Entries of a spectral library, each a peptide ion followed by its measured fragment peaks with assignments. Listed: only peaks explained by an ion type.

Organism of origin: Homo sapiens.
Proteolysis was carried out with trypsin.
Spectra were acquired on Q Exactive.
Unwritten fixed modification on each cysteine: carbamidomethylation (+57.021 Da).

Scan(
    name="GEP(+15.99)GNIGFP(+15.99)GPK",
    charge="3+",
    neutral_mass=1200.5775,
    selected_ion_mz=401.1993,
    ions=[(84.045, 9, "imm(E-H2O)"), (84.081, 6, "imm(K-NH3)"), (86.097, 67, "imm(L/I)"), (87.056, 6, "imm(N)"), (102.055, 16, "imm(E)"), (120.081, 58, "imm(F)"), (127.086, 3, "internal GP-CO"), (129.102, 11, "y1-H2O"), (143.081, 20, "internal P(+15.99)G-CO"), (147.113, 6, "y1"), (155.081, 4, "internal GP"), (159.076, 58, "a2"), (171.076, 33, "internal P(+15.99)G"), (187.071, 29, "b2"), (200.139, 4, "internal NI-CO"), (207.620, 19, "y4++"), (226.155, 11, "y2-H2O"), (227.139, 4, "y2-NH3"), (228.134, 3, "internal NI"), (244.165, 32, "y2"), (285.119, 55, "internal P(+15.99)GN"), (301.187, 16, "y3"), (396.223, 5, "y4-H2O"), (398.205, 6, "internal P(+15.99)GNI"), (414.234, 100, "y4"), (454.158, 4, "b5-NH3"), (455.225, 5, "internal P(+15.99)GNIG"), (471.185, 8, "b5"), (499.747, 6, "y10-NH3++"), (508.264, 4, "y10++"), (561.302, 12, "y5"), (618.324, 43, "y6"), (624.266, 3, "b7-NH3"), (731.410, 6, "y7"), (845.445, 5, "y8"), (885.443, 4, "y9-NH3"), (902.469, 8, "y9")]
)
Assignment confidence: highly likely

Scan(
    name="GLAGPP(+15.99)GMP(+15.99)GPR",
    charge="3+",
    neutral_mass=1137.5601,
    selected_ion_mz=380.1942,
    ions=[(86.097, 89, "imm(L/I)"), (104.053, 67, "imm(M)"), (127.087, 15, "internal GP-CO"), (143.082, 7, "internal P(+15.99)G-CO"), (143.118, 47, "a2"), (155.082, 12, "internal GP"), (165.101, 8, "y3++"), (171.077, 12, "internal P(+15.99)G"), (171.113, 15, "b2"), (175.118, 13, "y1"), (183.112, 2, "internal PP(+15.99)-CO"), (211.107, 2, "internal PP(+15.99)"), (221.624, 43, "y4++"), (226.119, 5, "internal AGP"), (255.145, 8, "y2-NH3"), (268.129, 17, "internal GPP(+15.99)"), (271.176, 2, "a4"), (272.171, 10, "y2"), (299.170, 2, "b4"), (312.167, 3, "y3-NH3"), (325.150, 7, "internal GPP(+15.99)G"), (329.193, 18, "y3"), (372.180, 6, "y7++"), (396.229, 2, "b5"), (420.706, 13, "y8++"), (425.213, 17, "y4-NH3"), (442.240, 100, "y4"), (538.299, 6, "a7"), (548.283, 6, "b7-H2O"), (566.294, 19, "b7"), (630.298, 8, "y6"), (743.349, 36, "y7")]
)
Assignment confidence: highly likely